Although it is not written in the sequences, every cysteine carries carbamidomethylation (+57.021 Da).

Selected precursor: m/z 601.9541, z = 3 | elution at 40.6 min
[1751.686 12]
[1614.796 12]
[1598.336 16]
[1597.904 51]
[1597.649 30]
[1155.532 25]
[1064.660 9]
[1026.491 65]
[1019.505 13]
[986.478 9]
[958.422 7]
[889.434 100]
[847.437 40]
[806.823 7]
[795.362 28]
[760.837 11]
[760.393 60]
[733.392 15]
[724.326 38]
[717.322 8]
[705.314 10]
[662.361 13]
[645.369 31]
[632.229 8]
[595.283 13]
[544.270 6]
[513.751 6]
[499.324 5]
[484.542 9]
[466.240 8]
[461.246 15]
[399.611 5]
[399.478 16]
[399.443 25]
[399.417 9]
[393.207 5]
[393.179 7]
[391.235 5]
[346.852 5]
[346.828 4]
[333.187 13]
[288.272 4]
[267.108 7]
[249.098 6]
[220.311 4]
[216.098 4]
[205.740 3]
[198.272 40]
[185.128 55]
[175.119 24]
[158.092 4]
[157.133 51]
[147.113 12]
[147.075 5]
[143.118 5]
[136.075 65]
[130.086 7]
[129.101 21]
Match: IAVSDYEHEDAIQSAR
Assignment confidence: 99%
Competing matches: none
PTMs: none
Formula: C76H118N22O29
Monoisotopic mass: 1802.8435 Da
Explained intensity: 50%
Protein: GPI ethanolamine phosphate transferase 2 (A0A3Q0KGQ9)
Position in protein: 677-692
Species: Schistosoma mansoni
Precursor neutral mass: 1802.840 Da
Stretches of unproven order: I1-A2, D5-Y6, A11-I12, S14-A15
Ion assignments:
ion	m/z
y1	175.119
y3	333.187
y4	461.246
y6	645.369
y7	760.393
y8	889.434
y9	1026.491
y9(2+)	513.751
y10	1155.532
y12(2+)	717.322
y13(2+)	760.837
b2	185.128
y1-NH3	158.092
a2	157.133
int(QS)	216.098
int(EH-H2O)	249.098
int(EH)	267.108
Imm-Y	136.075
Likely interfering peptide: RTVFTGANYAEEYQR [z=3] - y3 466.240, y4 595.283, b6 662.361, y5 724.326, y6 795.362, b8 847.437, y7 958.422

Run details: The sample comes from Schistosoma mansoni. Reanalysis of shotgun proteomics data from dissected esophageal fragments of adult Schistosoma mansoni worms, aimed at characterising esophageal gland proteins (such as MEG proteins) as potential vaccine antigens. The original design compared esophageal fragments with the posterior male body as a reference proteome. Sample details: material: esophageal fragment of adult worm; time: adult, 45 days after mouse infection. Peptides were produced with trypsin as the protease. Acquisition instrument: Q Exactive HF.